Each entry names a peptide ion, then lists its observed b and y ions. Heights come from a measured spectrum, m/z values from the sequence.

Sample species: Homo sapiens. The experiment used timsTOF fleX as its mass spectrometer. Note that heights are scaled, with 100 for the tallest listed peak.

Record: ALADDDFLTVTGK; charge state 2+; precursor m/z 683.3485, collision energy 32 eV
[256.166]=48 "b3"|[305.182]=68 "y3"|[371.193]=93 "b4"|[404.250]=23 "y4"|[505.298]=26 "y5"|[601.246]=45 "b6"
[618.382]=100 "y6"|[748.315]=72 "b7"|[765.451]=55 "y7"|[861.399]=13 "b8"|[880.477]=39 "y8"|[995.504]=62 "y9"
[1061.515]=8 "b10"|[1110.531]=85 "y10"|[1162.563]=8 "b11"|[1181.568]=90 "y11"

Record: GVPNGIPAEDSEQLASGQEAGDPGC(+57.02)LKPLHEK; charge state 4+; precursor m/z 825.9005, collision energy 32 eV
[432.769]=64 "y7²⁺"|[589.821]=51 "y10²⁺"|[675.845]=47 "y12²⁺"|[711.364]=67 "y13²⁺"|[839.914]=34 "y15²⁺"|[868.425]=32 "y16²⁺"
[911.941]=100 "y17²⁺"|[947.460]=51 "y18²⁺"|[1004.002]=35 "y19²⁺"|[1068.031]=54 "y20²⁺"|[1132.552]=44 "y21²⁺"|[1178.635]=24 "y10"
[1382.148]=39 "y26²⁺"

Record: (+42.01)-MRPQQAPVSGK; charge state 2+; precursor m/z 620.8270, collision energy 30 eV
[291.166]=64 "y3"|[330.159]=48 "b2"|[390.235]=62 "y4"|[427.212]=45 "b3"|[487.287]=83 "y5"|[555.271]=62 "b4"
[558.325]=36 "y6"|[683.329]=43 "b5"|[686.383]=57 "y7"|[754.366]=100 "b6"|[814.442]=43 "y8"|[911.495]=55 "y9"
[950.488]=35 "b8"|[1037.520]=18 "b9"|[1094.541]=24 "b10"

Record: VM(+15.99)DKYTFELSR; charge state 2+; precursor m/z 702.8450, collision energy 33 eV
[490.233]=47 "b4"|[651.346]=61 "y5"|[653.296]=72 "b5"|[752.394]=31 "y6"|[901.412]=61 "b7"|[915.457]=100 "y7"
[1030.455]=57 "b8"|[1043.552]=11 "y8"|[1158.579]=57 "y9"|[1230.571]=27 "b10"

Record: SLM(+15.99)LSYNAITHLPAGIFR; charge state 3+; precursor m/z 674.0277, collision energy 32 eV
[201.123]=7 "b2"|[322.187]=13 "y2"|[348.159]=36 "b3"|[461.243]=16 "b4"|[492.293]=20 "y4"|[506.290]=31 "y9²⁺"
[548.275]=23 "b5"|[562.832]=23 "y10²⁺"|[563.330]=11 "y5"|[598.351]=20 "y11²⁺"|[624.308]=35 "b11²⁺"|[655.372]=39 "y12²⁺"
[660.383]=56 "y6"|[680.850]=27 "b12²⁺"|[711.338]=7 "b6"|[729.376]=9 "b13²⁺"|[736.904]=32 "y13²⁺"|[773.467]=23 "y7"
[780.420]=66 "y14²⁺"|[836.962]=100 "y15²⁺"|[896.418]=7 "b8"|[910.480]=59 "y16²⁺"|[910.526]=18 "y8"|[1011.573]=15 "y9"
[1124.657]=9 "y10"

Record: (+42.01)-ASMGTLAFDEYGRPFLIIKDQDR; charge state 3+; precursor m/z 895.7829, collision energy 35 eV
[389.149]=46 "b4"|[418.204]=62 "y3"|[490.197]=94 "b5"|[603.281]=47 "b6"|[661.326]=40 "y5"|[674.318]=49 "b7"
[721.324]=100 "b13²⁺"|[729.415]=20 "y12²⁺"|[774.410]=8 "y6"|[810.946]=41 "y13²⁺"|[875.468]=71 "y14²⁺"|[887.495]=59 "y7"
[1006.515]=73 "y16²⁺"|[1042.034]=51 "y17²⁺"|[1098.576]=38 "y18²⁺"|[1177.611]=49 "y20²⁺"|[1285.541]=26 "b12"

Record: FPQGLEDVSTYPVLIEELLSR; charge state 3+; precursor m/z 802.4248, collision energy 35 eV
[262.151]=27 "y2"|[375.235]=56 "y3"|[430.208]=34 "b4"|[430.248]=29 "y7²⁺"|[486.790]=28 "y8²⁺"|[488.319]=15 "y4"
[584.850]=100 "y10²⁺"|[617.362]=29 "y5"|[666.382]=31 "y11²⁺"|[746.404]=34 "y6"|[787.362]=17 "b7"|[859.488]=19 "y7"
[886.430]=9 "b8"|[972.572]=19 "y8"|[973.463]=21 "b9"|[1071.641]=23 "y9"|[1074.510]=10 "b10"|[1129.599]=3 "y20²⁺"
[1168.694]=23 "y10"|[1237.573]=22 "b11"|[1433.695]=14 "b13"

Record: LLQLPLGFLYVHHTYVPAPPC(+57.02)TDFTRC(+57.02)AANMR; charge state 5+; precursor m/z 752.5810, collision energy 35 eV
[227.175]=31 "b2"|[355.234]=62 "b3"|[468.318]=46 "b4"|[490.232]=40 "y8²⁺"|[563.766]=100 "y9²⁺"|[671.803]=50 "y11²⁺"
[735.476]=36 "b7"|[751.818]=59 "y12²⁺"|[800.345]=74 "y13²⁺"|[848.871]=100 "y14²⁺"|[884.390]=77 "y15²⁺"|[898.498]=57 "b15²⁺"
[932.916]=66 "y16²⁺"|[948.033]=45 "b16²⁺"|[979.456]=7 "y8"|[982.450]=57 "y17²⁺"|[995.629]=50 "b9"|[1032.078]=58 "b18²⁺"
[1063.982]=41 "y18²⁺"|[1114.506]=37 "y19²⁺"|[1439.173]=63 "y24²⁺"

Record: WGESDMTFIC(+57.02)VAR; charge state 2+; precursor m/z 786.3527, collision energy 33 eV
[345.224]=19 "y3"|[373.151]=17 "b3"|[505.255]=100 "y4"|[575.210]=41 "b5"|[618.339]=57 "y5"|[706.250]=63 "b6"
[765.408]=74 "y6"|[807.298]=15 "b7"|[866.455]=38 "y7"|[954.366]=38 "b8"|[997.496]=42 "y8"|[1067.450]=35 "b9"
[1112.523]=56 "y9"|[1199.555]=72 "y10"|[1227.481]=36 "b10"|[1326.549]=59 "b11"|[1328.597]=53 "y11"|[1385.619]=10 "y12"
[1397.586]=36 "b12"